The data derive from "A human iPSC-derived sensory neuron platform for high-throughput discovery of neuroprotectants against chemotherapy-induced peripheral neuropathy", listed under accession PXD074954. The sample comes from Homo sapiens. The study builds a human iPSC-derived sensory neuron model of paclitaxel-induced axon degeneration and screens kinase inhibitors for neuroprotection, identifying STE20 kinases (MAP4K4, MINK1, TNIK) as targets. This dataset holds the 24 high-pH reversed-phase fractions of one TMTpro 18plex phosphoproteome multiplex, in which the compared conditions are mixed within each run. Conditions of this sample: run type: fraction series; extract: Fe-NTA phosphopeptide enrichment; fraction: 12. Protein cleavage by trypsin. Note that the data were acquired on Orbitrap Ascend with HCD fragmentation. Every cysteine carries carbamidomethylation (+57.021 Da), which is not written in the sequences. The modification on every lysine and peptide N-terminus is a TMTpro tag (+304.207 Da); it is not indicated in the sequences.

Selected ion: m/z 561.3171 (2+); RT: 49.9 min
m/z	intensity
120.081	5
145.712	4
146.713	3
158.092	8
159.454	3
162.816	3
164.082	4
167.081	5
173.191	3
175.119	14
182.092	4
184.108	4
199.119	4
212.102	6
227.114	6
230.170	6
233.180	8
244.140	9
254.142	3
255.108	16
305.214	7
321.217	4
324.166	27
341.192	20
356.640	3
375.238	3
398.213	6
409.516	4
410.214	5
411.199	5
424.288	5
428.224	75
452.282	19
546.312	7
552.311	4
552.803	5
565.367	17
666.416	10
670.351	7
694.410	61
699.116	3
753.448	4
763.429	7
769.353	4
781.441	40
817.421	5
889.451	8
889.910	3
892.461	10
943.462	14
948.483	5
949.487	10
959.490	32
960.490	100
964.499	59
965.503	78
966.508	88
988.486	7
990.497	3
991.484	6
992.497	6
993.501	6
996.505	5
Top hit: FLESPS(-h2o)R (strong)
Modified residues: dehydration on S6; Molecular formula: C45[13C]7H81N11[15N]2O14; Monoisotopic mass: 1120.6201 Da; Intensity explained: 39%; Bonds covered: 6 of 6; Protein: YEATS domain-containing protein 2 (YEATS2, Q9ULM3); Residues: 115-121; Protein's organism: Homo sapiens; Stretches of unproven order: none
Fragment matches: 175.119 is y1, 244.140 is y2, 341.192 is y3, 428.224 is y4, 670.351 is y6, 452.282 is b1, 565.367 is b2, 694.410 is b3, 781.441 is b4, 158.092 is y1-17, 227.114 is y2-17, 324.166 is y3-17, 410.214 is y4-18, 411.199 is y4-17, 763.429 is b4-18, 424.288 is a1, 666.416 is a3, 753.448 is a4, 552.311 is p-18^2, 552.803 is p-17^2, 120.081 is Imm-F, 305.214 is whole tag